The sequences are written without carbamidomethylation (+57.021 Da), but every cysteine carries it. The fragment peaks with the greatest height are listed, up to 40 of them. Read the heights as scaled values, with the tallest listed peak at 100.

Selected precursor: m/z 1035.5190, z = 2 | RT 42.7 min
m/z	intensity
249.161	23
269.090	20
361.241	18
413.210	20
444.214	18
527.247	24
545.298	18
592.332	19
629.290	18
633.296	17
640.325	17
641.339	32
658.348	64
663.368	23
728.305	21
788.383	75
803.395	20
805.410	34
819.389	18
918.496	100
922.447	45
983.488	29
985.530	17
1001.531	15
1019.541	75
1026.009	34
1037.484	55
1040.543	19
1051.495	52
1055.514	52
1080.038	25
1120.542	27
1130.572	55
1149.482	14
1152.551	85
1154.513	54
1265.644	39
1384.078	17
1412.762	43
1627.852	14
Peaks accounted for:
y3 361.241
b4 444.214
b5-H2O 527.247
y6 592.332
b6-H2O 640.325
b6 658.348
y7 663.368
b7-NH3 788.383
b7 805.410
b8 918.496
y10 922.447
b9-H2O 1001.531
b9 1019.541
y11 1051.495
b10-H2O 1130.572
y12 1152.551
y13 1265.644
Top hit: NLESTLFITEGDSASGSITK
Posterior probability: 0.90
PTMs: none; Bond coverage: 9 of 19; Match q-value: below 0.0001; Order not fixed by the main ion series: N1-S4, T5-L6, G11-S13, S15-S17, I18-K20

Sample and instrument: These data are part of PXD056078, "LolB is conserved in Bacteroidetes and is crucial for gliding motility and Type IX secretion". Sample organism: Flavobacterium johnsoniae. Digestion enzyme: trypsin. Acquired on timsTOF Pro.